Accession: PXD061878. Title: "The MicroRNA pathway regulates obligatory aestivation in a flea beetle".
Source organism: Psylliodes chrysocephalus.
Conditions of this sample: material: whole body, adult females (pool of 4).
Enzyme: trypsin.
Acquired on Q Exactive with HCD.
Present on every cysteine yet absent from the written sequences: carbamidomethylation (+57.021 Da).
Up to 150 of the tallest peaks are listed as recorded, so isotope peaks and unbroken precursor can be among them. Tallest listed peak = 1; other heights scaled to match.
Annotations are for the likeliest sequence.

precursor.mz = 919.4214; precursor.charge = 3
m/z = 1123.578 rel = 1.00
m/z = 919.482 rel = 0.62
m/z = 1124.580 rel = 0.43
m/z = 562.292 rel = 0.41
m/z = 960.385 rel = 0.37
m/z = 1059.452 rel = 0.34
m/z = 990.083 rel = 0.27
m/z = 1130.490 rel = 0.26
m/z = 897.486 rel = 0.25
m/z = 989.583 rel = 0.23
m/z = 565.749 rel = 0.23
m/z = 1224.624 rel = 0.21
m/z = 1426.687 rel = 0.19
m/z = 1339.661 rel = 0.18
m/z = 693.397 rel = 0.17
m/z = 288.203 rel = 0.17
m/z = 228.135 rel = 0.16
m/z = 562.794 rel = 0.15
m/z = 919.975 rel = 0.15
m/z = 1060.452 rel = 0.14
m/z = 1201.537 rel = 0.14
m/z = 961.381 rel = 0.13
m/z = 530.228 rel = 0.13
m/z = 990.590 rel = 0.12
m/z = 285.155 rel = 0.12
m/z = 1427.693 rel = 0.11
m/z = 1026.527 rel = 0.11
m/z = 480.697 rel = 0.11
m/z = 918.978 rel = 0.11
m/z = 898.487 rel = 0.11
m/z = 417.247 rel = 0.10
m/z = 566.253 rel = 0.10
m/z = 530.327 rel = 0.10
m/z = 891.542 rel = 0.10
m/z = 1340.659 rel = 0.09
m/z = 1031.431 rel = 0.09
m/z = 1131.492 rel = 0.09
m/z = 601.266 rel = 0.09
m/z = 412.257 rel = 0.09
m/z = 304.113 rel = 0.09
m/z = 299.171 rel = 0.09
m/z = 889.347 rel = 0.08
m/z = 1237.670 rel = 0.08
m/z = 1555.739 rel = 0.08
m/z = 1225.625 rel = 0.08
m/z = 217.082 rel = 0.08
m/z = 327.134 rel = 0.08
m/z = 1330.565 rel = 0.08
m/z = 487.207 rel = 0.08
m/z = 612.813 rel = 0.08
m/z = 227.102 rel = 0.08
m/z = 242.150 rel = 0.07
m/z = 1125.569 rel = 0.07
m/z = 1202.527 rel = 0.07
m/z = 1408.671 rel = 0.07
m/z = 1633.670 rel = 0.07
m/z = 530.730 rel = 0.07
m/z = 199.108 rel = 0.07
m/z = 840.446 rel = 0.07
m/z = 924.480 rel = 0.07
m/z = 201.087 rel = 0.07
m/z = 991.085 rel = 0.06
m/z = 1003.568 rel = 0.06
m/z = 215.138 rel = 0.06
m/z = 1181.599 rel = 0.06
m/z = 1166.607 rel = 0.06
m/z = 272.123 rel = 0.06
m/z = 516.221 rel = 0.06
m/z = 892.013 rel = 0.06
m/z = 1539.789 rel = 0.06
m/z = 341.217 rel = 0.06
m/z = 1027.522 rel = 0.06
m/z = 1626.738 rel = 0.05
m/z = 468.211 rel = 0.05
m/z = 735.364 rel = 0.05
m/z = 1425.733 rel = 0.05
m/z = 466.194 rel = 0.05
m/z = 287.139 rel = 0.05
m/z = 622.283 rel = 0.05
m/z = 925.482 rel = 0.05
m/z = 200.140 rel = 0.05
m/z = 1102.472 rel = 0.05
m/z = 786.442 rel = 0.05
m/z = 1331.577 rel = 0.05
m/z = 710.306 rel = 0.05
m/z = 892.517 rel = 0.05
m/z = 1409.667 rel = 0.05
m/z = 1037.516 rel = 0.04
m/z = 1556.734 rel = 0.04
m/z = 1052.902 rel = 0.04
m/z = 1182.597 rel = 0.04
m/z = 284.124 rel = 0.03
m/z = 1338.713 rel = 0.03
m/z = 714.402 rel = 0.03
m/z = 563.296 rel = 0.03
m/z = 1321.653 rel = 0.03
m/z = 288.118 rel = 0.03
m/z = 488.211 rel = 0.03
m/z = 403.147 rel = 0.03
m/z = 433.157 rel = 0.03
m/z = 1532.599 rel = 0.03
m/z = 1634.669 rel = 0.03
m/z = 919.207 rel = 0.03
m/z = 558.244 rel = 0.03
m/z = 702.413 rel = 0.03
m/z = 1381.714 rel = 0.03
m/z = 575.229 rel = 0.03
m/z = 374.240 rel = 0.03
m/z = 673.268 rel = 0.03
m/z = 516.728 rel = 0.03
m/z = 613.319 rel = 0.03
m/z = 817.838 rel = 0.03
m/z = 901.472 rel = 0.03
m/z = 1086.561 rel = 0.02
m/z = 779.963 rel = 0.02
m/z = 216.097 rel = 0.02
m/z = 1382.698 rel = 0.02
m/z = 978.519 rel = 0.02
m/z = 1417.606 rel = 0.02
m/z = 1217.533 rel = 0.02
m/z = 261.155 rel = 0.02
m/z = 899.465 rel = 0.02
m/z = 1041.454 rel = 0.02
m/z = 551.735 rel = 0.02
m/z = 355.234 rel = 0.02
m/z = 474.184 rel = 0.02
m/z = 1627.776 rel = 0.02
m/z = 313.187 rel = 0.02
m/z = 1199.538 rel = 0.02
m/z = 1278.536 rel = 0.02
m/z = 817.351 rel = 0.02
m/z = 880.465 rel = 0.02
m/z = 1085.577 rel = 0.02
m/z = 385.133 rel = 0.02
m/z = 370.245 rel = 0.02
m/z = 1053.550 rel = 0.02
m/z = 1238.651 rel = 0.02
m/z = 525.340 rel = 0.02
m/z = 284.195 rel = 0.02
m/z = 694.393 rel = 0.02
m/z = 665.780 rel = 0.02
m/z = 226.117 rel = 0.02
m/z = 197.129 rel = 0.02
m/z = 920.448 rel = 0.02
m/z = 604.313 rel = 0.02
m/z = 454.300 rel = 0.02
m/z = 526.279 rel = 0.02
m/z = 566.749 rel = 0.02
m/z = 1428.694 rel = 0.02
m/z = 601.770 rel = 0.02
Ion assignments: y2 +LR 288.20; y3 +E 417.25; y4 +L 530.33; y5 +Y 693.40; y6 +F 840.45; y7 +G 897.49; y8 +E 1026.53; y9 +P 1123.58; y9++ 562.29; y10 +T 1224.62; y10++ 612.81; y11 +D 1339.66; y12 +S 1426.69; y13 +E 1555.74; y14 +A 1626.74; b3 +YWH 487.21; b4 +A 558.24; b5 +D 673.27; b7 +SE 889.35; b8 +A 960.39; b8++ 480.70; b9 +V 1059.45; b9++ 530.23; b10 +A 1130.49; b10++ 565.75; b11 +A 1201.54; b11++ 601.27; b12 +E 1330.57; b12++ 665.78; b13 +S 1417.61; b14 +D 1532.60; b15 +T 1633.67; b15++ 817.35; y7-NH3 880.47; y10-NH3++ 604.31; y11-H2O 1321.65; y12-H2O 1408.67; b9-H2O 1041.45; internal TP 199.11; internal EA 201.09; internal SE 217.08; internal PE 227.10; internal AVA 242.15; internal AAE 272.12; internal PEG 284.12; internal SEA 288.12; internal SDT 304.11; internal AVAA 313.19; internal ADSE 403.15; internal ESDT 433.16; b3 M+1 488.21; b9++ M+1 530.73; y9++ M+1 562.79; y9++ M+2 563.30; b10++ M+1 566.25; b11++ M+1 601.77; y10++ M+1 613.32; y7 M+1 898.49; b8 M+1 961.38; y8 M+1 1027.52; b9 M+1 1060.45; y9 M+1 1124.58; b10 M+1 1131.49; y10 M+1 1225.63; b12 M+1 1331.58; y11 M+1 1340.66; y12-H2O M+1 1409.67; y12 M+1 1427.69; y12 M+2 1428.69; y13 M+1 1556.73; b15 M+1 1634.67
Interpretation: YWHADSEAVAAESDTPEGFYLELR
Reliability: 99%
Precursor mass error: +0.8 ppm
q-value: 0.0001
From protein: Fascin-like domain-containing protein (PSYICH_LOCUS8460, A0A9P0CY89)
Residues: 455-478
Observed mass: 2755.242 Da